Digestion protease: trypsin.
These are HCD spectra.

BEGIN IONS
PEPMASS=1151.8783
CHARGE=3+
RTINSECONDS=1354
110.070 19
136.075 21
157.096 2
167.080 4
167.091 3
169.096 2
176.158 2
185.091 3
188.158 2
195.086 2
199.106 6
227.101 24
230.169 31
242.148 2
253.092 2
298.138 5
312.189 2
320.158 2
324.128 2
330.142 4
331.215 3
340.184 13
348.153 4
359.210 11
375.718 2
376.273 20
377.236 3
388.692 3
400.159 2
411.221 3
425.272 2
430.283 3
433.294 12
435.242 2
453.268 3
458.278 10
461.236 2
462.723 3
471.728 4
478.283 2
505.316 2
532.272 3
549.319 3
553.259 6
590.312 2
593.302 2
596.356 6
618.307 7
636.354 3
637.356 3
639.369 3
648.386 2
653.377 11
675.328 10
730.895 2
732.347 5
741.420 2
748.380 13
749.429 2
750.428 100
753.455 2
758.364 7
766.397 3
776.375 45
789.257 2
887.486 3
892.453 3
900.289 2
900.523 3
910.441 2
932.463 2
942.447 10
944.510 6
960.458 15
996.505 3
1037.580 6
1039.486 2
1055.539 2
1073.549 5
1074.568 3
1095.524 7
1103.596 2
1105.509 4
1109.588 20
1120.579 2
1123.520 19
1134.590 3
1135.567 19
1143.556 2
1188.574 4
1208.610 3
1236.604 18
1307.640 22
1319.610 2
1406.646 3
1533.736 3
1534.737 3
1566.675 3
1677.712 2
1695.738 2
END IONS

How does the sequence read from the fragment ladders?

For the precursor at m/z 1151.8783 in charge state 3+, the neutral mass is 3452.613 Da.

Reading the y ions from the C-terminus, with water plus a proton (19.018) as the start:
y1 376.273: +357.255 = K(+229.16)
y2 433.294: +57.021 = G
y3 596.356: +163.062 = Y
y4 653.377: +57.021 = G
y5 750.428: +97.051 = P
y6 887.486: +137.058 = H
y7 944.510: +57.024 = G
y8 1073.549: +129.039 = E
y9 1188.574: +115.025 = D
y10 1319.610: +131.036 = M
y11 1406.646: +87.036 = S
y12 1566.675: +160.029 = C(+57.02)
Subtract the last y ion from the whole peptide (MH+): 1886.95 = an unassigned stretch

b series, reading in from the N-terminus, initial value a proton (1.007):
b1 359.210: +358.203 = E with the terminal +229.16
b2 458.278: +99.068 = V
b3 618.307: +160.029 = C(+57.02)
b4 675.328: +57.021 = G
b5 776.375: +101.047 = T
b7 960.458: +184.083 = tentatively P + S, order unknown
b8 1123.520: +163.062 = Y
b9 1236.604: +113.084 = L/I
b10 1307.640: +71.036 = A
b12 1533.736: +226.096 = tentatively E + P, order unknown

Between the cleavages of b 1533.736 and y 1566.675, by the precursor mass: 354.22 = an unassigned stretch

Reading, N- to C-terminus: (tmt)-EVC(cam)GT{184.083}YLA{226.096}{354.22}C(cam)SMDEGHPGYGK(tmt) (unresolved stretches are given as masses). L stands for leucine or isoleucine, which have the same mass.

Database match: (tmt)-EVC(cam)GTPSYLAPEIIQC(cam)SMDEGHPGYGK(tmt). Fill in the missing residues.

- PS: calculated 184.085, observed 184.083
- PE: calculated 226.095, observed 226.096
- IIQ: calculated 354.227, observed 354.22
The whole peptide comes to 3452.646 Da, against 3452.613 measured.

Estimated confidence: secure
Peak annotations: {"y5": 750.428, "b5": 776.375, "whole tag": 230.169, "int. PE": 227.101, "b10": 1307.640, "imm Y": 136.075, "y1": 376.273, "b8": 1123.520, "imm H": 110.070, "b9": 1236.604, "b7": 960.458, "int. PEI": 340.184, "a5": 748.380, "y2": 433.294, "y4": 653.377, "b1": 359.210, "b4": 675.328, "b7-H2O": 942.447, "b2": 458.278, "b5-H2O": 758.364, "a8": 1095.524, "b3": 618.307, "y3": 596.356, "y7": 944.510, "int. TP": 199.106, "int. APE": 298.138, "y8": 1073.549, "b8-H2O": 1105.509, "int. PS-H2O": 167.080, "int. PSY-H2O": 330.142, "int. PSY": 348.153, "y9": 1188.574, "a1": 331.215, "int. PS": 185.091, "y6": 887.486, "y12": 1566.675, "b12+i": 1534.737, "y11": 1406.646, "int. GH-CO": 167.091, "int. PEII": 453.268, "a2": 430.283, "a9": 1208.610, "int. LAPE": 411.221, "y4-NH3": 636.354, "int. PSYLA": 532.272, "b12": 1533.736, "a3": 590.312, "y13-NH3": 1677.712, "y8-H2O": 1055.539, "a7": 932.463, "int. GH": 195.086, "int. IQ": 242.148, "int. PSYL": 461.236, "int. AP": 169.096, "y10": 1319.610, "int. PS-CO": 157.096, "y5^2": 375.718, "int. EGH": 324.128}